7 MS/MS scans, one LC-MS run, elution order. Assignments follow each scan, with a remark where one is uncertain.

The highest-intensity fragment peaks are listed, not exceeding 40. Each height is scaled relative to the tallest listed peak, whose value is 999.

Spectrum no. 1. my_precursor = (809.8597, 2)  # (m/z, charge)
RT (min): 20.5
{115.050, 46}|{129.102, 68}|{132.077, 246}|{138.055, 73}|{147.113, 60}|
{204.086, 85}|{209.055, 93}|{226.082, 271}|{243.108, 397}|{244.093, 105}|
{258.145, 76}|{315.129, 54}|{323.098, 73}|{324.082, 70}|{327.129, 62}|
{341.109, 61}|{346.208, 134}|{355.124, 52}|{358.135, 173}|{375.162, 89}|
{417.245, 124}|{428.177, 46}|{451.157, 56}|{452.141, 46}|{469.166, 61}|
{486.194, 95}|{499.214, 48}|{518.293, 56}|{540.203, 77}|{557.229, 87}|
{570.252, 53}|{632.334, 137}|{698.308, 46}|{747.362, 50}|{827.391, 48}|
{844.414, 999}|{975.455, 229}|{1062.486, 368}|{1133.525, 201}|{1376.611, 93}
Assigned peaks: y1-H2O at 129.102; y1 at 147.113; b2-NH3 at 226.082; b2 at 243.108; int(QD) at 244.093; y2-NH3 at 258.145; int(DQA) at 315.129; int(PDN) at 327.129; b3-NH3 at 341.109; y3 at 346.208; b3 at 358.135; y4 at 417.245; int(PDNT) at 428.177; b4-NH3 at 469.166; b4 at 486.194; int(PDNTA) at 499.214; y5 at 518.293; b5-NH3 at 540.203; b5 at 557.229; int(PDNTAA) at 570.252; y6 at 632.334; y7 at 747.362; y8-NH3 at 827.391; y8 at 844.414; y9 at 975.455; y10 at 1062.486; y11 at 1133.525; y13 at 1376.611
Ranked matches:
1. NQDQASMPDNTAAQK, confident, 99%
Protein match: Myosin-10-like (myh14, A0A671X9Y8); Protein's organism: Sparus aurata; Neutral mass: 1617.705 Da

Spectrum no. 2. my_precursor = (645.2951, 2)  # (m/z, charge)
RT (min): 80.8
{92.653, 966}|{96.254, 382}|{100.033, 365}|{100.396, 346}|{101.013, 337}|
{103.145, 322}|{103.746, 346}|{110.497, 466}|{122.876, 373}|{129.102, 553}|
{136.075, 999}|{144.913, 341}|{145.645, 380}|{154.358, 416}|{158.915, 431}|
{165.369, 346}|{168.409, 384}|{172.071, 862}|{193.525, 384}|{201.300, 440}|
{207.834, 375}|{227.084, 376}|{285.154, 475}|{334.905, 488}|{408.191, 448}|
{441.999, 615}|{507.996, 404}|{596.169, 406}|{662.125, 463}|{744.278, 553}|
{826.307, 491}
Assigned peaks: y1-H2O at 129.102; imm(Y) at 136.075; b2 at 172.071; b3 at 285.154; y3 at 408.191
Ranked matches:
1. NGLESYAFNM[Oxidation]K, fairly confident, 90%
Protein match: Heat shock protein 8 (HSPA8, A0A671U983); Protein's organism: Sparus aurata; Neutral mass: 1288.576 Da

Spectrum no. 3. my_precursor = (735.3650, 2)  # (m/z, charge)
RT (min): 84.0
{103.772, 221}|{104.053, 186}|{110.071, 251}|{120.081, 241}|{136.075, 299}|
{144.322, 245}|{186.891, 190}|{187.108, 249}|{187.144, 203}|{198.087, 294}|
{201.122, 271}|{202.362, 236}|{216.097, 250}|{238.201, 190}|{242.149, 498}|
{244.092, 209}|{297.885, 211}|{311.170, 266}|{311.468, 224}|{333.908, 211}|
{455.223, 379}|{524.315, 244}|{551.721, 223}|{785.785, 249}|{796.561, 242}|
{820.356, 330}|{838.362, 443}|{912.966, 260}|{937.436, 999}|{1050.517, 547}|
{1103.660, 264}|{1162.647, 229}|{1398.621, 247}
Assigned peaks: imm(H) at 110.071; y2-H2O at 187.108; a2 at 216.097; b2 at 244.092; b7-H2O at 820.356; b7 at 838.362; b8 at 937.436; b9 at 1050.517
Ranked matches:
1. ENSHLQEVLQSVS, fairly confident, 90%
Protein match: Protein FAM111A-like (LOC115589220, A0A671UJ99); Protein's organism: Sparus aurata; Neutral mass: 1468.715 Da

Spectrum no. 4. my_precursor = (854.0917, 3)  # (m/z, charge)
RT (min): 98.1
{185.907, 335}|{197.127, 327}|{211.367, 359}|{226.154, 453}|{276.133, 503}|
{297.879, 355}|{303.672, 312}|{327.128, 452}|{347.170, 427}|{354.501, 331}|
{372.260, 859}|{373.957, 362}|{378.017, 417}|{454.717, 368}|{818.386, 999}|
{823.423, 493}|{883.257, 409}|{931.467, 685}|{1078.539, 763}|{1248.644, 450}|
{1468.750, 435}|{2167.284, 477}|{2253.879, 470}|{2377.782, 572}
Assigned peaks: b2 at 197.127; int(PND) at 327.128; y3 at 372.260; y7 at 818.386; b8 at 823.423; y8 at 931.467; y9 at 1078.539; y11 at 1248.644
Ranked matches:
1. VPEAQLGQPNDYGLFLSDEDPKK, fairly confident, 90%
Protein match: Talin 1 (TLN1, A0A671YKR0); Protein's organism: Sparus aurata; Neutral mass: 2559.253 Da

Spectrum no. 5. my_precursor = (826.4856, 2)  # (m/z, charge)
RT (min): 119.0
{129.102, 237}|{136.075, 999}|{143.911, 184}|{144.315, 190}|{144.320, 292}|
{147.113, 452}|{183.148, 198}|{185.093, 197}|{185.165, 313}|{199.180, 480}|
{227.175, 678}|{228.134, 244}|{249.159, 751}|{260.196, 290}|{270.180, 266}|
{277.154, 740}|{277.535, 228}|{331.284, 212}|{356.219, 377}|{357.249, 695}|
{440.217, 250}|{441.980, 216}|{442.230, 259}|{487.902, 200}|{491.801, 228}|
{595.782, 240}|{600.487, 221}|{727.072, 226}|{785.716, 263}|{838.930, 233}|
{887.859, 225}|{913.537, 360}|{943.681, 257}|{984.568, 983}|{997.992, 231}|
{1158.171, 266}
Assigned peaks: y1-H2O at 129.102; y1 at 147.113; a2 at 199.180; b2 at 227.175; int(GGI) at 228.134; y2 at 260.196; b3 at 356.219; y3 at 357.249; int(LEAQ) at 442.230; y9 at 913.537; y10 at 984.568
Ranked matches:
1. LLEAQIATGGIIDPLK, fairly confident, 90%
Protein match: Epiplakin 1 (EPPK1, A0A671YTV5); Protein's organism: Sparus aurata; Neutral mass: 1650.957 Da

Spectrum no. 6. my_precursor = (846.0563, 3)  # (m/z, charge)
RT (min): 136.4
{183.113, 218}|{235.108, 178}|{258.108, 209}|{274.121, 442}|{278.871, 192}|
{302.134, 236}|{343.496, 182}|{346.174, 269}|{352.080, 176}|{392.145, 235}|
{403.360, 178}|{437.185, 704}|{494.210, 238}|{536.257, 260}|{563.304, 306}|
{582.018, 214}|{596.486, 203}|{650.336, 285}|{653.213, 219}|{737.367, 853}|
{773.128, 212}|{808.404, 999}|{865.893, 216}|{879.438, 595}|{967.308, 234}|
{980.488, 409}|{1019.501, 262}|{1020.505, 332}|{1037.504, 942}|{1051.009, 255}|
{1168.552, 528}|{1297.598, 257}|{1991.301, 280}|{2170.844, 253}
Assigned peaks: int(EQ) at 258.108; b2 at 274.121; int(DFE) at 392.145; b3 at 437.185; int(C[Carbamidomethyl]YVA) at 494.210; b4 at 536.257; y5 at 563.304; y6 at 650.336; y7 at 737.367; y8 at 808.404; y9 at 879.438; y10 at 980.488; y11-H2O at 1019.501; y11-H2O iso1 at 1020.505; y11 at 1037.504; y12 at 1168.552; y13 at 1297.598
Ranked matches:
1. LC[Carbamidomethyl]YVALDFEQEMGTAASSSSLEK, confident, 99%
Neutral mass: 2535.147 Da

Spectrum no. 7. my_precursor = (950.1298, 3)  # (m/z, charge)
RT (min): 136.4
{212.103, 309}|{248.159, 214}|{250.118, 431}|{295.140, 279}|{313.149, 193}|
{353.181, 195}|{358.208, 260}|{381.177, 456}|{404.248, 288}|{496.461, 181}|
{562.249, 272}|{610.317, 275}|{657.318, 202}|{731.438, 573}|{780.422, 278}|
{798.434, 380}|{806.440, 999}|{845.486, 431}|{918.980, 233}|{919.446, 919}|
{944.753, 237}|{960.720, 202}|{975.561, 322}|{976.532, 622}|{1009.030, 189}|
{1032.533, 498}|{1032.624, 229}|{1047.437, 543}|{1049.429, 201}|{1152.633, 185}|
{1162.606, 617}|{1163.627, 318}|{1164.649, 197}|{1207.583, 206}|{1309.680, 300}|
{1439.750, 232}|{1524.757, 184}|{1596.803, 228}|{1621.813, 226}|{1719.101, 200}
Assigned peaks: y3 at 358.208; y8 at 919.446; y9 at 1032.533; b8 at 1047.437
Ranked matches:
1. EVC[Carbamidomethyl]THFC[Carbamidomethyl]LPPGEYLIIPSTFEPNK, tentative, 60%
Neutral mass: 2847.368 Da

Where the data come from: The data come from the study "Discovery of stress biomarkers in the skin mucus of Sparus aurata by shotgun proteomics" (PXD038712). Taxonomy: Sparus aurata. The digestion used trypsin. The instrument in this experiment was Q Exactive.